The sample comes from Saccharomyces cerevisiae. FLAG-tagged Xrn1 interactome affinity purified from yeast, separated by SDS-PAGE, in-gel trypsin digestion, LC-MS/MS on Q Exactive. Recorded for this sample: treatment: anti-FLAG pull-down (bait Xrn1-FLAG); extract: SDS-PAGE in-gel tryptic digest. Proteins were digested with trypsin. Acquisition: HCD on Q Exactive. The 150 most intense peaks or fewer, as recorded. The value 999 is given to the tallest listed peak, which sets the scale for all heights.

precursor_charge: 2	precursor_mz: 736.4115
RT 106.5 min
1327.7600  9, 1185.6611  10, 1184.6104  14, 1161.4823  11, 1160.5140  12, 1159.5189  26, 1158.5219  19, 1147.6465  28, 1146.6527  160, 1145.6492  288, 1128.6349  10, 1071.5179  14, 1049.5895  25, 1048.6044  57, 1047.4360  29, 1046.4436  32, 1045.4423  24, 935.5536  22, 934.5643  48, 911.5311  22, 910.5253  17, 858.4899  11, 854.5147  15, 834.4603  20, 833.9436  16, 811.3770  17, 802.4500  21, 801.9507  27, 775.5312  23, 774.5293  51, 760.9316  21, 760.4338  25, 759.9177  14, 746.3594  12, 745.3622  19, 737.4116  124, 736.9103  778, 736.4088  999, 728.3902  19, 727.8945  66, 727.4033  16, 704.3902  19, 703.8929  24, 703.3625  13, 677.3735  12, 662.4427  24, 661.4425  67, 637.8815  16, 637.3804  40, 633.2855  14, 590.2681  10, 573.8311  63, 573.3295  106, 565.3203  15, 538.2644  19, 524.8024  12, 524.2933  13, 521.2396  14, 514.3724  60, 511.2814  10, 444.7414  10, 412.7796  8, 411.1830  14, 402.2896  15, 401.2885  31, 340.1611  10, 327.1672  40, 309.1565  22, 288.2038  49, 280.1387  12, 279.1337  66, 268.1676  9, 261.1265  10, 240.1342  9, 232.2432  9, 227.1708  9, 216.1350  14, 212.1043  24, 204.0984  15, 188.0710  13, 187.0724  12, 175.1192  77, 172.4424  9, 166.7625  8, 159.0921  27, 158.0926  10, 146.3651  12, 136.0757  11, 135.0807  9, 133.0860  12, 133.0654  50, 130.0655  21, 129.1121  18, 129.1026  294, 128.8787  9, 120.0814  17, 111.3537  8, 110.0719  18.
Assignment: [-17.0265]-QSKPNC[+57.0215]LFLLLR (confident, 99%)
PTMs: cyclisation to pyroglutamate on the N-terminus and carbamidomethylation on C6; Precursor error: +4.6 ppm; Bond coverage: 10 of 11; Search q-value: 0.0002; Protein: RNA polymerase-associated protein CTR9 (CTR9, P89105)
Matched peaks: 175.12 = y1; 288.20 = y2; 401.29 = y3; 514.37 = y4; 661.44 = y5; 774.53 = y6; 934.56 = y7; 1048.60 = y8; 524.80 = y8^2; 1145.65 = y9; 573.33 = y9^2; 637.38 = y10^2; 327.17 = b3; 538.26 = b5; 811.38 = b7; 1071.52 = b9; 1184.61 = b10; 158.09 = y1-NH3; 1128.63 = y9-NH3; 309.16 = b3-H2O; 521.24 = b5-NH3; 727.40 = p-H2O^2; 727.89 = p-NH3^2; 736.41 = p^2; 212.10 = internal-PN; 216.14 = internal-SK; 120.08 = immonium F; 129.11 = immonium R; 402.29 = y3 isotope; 573.83 = y9^2 isotope; 637.88 = y10^2 isotope; 662.44 = y5 isotope; 728.39 = p-NH3^2 isotope; 736.91 = p^2 isotope; 737.41 = p^2 2nd isotope; 775.53 = y6 isotope; 1146.65 = y9 isotope; 1147.65 = y9 2nd isotope
Looks chimeric with: HC[+57.0215]IYGLDADLIM[+15.9949]LGLSTHGPHFALLR [z=4] - 411.18 = b3; 910.53 = y8; 1045.44 = b9; 1158.52 = b10